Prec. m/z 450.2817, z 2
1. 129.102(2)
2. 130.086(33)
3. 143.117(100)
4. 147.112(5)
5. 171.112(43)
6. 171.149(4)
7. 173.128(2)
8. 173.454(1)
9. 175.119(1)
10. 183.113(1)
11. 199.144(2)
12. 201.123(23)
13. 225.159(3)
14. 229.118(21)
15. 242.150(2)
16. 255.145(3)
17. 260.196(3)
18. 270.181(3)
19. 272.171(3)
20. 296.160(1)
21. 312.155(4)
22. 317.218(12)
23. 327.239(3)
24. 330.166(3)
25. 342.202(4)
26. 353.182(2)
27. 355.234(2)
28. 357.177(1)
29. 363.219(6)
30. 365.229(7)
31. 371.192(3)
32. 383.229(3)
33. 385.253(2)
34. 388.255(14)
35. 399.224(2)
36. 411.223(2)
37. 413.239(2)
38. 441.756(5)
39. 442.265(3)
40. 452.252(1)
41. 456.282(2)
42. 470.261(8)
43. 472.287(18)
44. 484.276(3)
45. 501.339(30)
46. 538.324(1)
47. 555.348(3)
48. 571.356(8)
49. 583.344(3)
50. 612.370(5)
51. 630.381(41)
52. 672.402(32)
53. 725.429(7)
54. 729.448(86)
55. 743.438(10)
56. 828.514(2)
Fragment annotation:
- 147.112: y1 +K
- 260.196: y2 +I
- 317.218: y3 +G
- 388.255: y4 +A
- 501.339: y5 +L
- 630.381: y6 +E
- 729.448: y7 +V
- 365.229: y7(2+)
- 828.514: y8 +V
- 171.112: b2 +AV
- 270.181: b3 +V
- 399.224: b4 +E
- 583.344: b6 +LA
- 129.102: y1-H2O
- 130.086: y1-NH3
- 612.370: y6-H2O
- 143.117: a2
- 555.348: a6
- 171.149: int(VV-CO)
- 199.144: int(VV)
- 201.123: int(VE-CO)
- 229.118: int(VE)
- 242.150: int(LAG)
- 342.202: int(VEL)
- 355.234: int(LAGI)
- 371.192: int(ELAG)
- 413.239: int(VELA)
Assignment: AVVELAGIK (near certain, 99%)
PTMs: none
Formula: C41H74N10O12
Calculated mass: 898.5488 Da
Precursor mass error: +0.1 ppm
Explained intensity: 77%
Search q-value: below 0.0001

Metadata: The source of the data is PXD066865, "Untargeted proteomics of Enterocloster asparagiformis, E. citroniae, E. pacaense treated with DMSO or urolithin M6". Sample conditions: material: cell lysate; treatment: vehicle (DMSO); time: 4 h. The enzyme used for digestion was trypsin. Instrument for these spectra: Orbitrap Fusion.